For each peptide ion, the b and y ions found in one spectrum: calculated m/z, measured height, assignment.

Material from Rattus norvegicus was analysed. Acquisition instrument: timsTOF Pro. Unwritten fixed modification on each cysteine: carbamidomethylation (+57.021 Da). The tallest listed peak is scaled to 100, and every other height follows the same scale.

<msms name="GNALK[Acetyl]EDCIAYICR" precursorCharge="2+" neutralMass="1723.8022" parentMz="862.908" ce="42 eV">
<mz>243.109 335.150 356.193 448.234 526.298 611.297 655.341 682.334 770.368 795.418 955.449 1043.483 1070.476 1114.520 1199.518 1277.583 1369.624 1390.667 1482.708</mz>
<relInt>61 64 100 89 75 71 60 97 31 51 45 51 31 23 57 29 62 59 74</relInt>
<annotation>"b3" "y2" "b4" "y3" "b5" "y4" "b6" "y5" "b7" "y6" "y7" "b9" "y8" "b10" "y9" "b11" "y10" "b12" "y11"</annotation>
</msms>

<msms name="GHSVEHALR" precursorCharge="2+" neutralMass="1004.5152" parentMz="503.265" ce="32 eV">
<mz>195.088 282.120 288.203 359.240 381.188 496.299 625.342 647.290 718.327 724.410 811.442 831.411</mz>
<relInt>8 25 6 11 13 24 32 18 11 18 100 12</relInt>
<annotation>"b2" "b3" "y2" "y3" "b4" "y4" "y5" "b6" "b7" "y6" "y7" "b8"</annotation>
</msms>

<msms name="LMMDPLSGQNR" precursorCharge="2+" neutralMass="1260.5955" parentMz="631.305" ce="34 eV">
<mz>245.132 417.220 474.242 491.199 561.274 674.358 701.336 771.411 788.368 886.438 1017.478 1087.491</mz>
<relInt>23 21 15 30 9 13 12 100 41 6 9 17</relInt>
<annotation>"b2" "y3" "y4" "b4" "y5" "y6" "b6" "y7" "b7" "y8" "y9" "b10"</annotation>
</msms>